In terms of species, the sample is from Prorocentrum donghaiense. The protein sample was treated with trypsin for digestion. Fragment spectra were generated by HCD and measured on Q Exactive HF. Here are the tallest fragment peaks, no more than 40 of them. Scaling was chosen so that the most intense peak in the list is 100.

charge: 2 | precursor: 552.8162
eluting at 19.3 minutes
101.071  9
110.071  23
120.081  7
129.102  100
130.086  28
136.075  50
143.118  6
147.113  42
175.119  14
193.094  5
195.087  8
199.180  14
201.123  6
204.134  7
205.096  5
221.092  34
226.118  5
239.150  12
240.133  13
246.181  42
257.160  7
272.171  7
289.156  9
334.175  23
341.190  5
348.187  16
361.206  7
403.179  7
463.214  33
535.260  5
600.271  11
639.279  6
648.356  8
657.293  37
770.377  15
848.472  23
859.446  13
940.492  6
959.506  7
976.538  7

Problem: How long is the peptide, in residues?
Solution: 10 residues in total.

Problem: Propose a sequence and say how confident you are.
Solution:
  KQSLSSLDVK (confidence 0.99)

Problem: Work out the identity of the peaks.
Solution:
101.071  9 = immonium Q
110.071  23 = ?
120.081  7 = ?
129.102  100 = y_1-H2O
130.086  28 = y_1-NH3
136.075  50 = ?
143.118  6 = ?
147.113  42 = y_1
175.119  14 = ?
193.094  5 = ?
195.087  8 = ?
199.180  14 = ?
201.123  6 = ?
204.134  7 = ?
205.096  5 = ?
221.092  34 = ?
226.118  5 = ?
239.150  12 = b_2-H2O
240.133  13 = b_2-NH3
246.181  42 = y_2
257.160  7 = b_2
272.171  7 = ?
289.156  9 = ?
334.175  23 = ?
341.190  5 = ?
348.187  16 = ?
361.206  7 = y_3
403.179  7 = SSLD internal
463.214  33 = ?
535.260  5 = ?
600.271  11 = ?
639.279  6 = ?
648.356  8 = y_6
657.293  37 = ?
770.377  15 = ?
848.472  23 = y_8
859.446  13 = b_8
940.492  6 = ?
959.506  7 = y_9-NH3
976.538  7 = y_9